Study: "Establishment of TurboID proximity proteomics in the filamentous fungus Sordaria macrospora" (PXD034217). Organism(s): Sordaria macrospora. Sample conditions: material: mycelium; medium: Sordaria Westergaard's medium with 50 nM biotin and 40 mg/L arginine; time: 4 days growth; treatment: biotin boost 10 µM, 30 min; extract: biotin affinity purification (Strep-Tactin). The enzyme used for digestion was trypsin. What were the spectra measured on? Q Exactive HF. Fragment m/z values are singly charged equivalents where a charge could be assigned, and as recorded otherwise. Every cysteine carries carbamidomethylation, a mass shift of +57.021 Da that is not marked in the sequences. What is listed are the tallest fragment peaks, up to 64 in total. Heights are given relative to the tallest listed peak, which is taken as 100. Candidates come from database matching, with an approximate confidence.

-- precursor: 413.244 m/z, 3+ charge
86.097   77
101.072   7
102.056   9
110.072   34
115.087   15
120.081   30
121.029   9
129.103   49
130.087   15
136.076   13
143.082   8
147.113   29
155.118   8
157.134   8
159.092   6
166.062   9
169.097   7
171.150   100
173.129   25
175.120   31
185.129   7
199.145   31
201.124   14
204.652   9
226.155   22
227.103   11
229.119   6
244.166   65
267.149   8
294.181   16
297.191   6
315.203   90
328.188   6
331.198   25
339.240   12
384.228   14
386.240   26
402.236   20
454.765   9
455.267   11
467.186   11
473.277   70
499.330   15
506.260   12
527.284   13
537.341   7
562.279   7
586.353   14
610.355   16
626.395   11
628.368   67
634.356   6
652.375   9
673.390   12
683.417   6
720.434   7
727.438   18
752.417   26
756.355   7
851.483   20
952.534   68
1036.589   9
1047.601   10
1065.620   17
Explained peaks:
147.113 y1 +K
244.166 y2 +P
331.198 y3 +S
402.236 y4 +A
473.277 y5 +A
586.353 y6 +L
673.390 y7 +S
226.155 b2 +PK
339.240 b3 +L
652.375 b6 +PES
129.103 y1-H2O
130.087 y1-NH3
384.228 y4-H2O
455.267 y5-H2O
634.356 b6-H2O
86.097 imm L/I
102.056 imm E
Plausible peptides: {"PKLPESLAASPK": "99%"}
PTMs: none; Calculated mass: 1236.7078 Da; Protein's organism: Sordaria macrospora; Precursor neutral mass: 1236.710 Da